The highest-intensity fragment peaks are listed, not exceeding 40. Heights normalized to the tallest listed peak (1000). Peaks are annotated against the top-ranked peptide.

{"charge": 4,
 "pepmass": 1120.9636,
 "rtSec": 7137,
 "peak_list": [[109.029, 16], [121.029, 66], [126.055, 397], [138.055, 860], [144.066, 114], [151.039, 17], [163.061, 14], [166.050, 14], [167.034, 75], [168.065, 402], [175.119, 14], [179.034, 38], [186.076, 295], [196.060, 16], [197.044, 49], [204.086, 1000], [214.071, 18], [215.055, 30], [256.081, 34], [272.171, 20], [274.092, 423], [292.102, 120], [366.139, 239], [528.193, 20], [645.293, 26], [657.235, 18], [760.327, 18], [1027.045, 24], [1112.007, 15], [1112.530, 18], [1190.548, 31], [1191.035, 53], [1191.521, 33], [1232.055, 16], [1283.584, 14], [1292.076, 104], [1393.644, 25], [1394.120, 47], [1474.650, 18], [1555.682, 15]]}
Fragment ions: no ion series assigned
ID: no confident match
Neutral mass: 4479.825 Da

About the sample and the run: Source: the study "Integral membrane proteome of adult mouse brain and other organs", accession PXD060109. The sample was obtained from Mus musculus. Recorded for this sample: genotype: wild type; material: forebrain; extract: integral membrane fraction (carbonate-extracted); time: adult. The digesting enzyme was trypsin.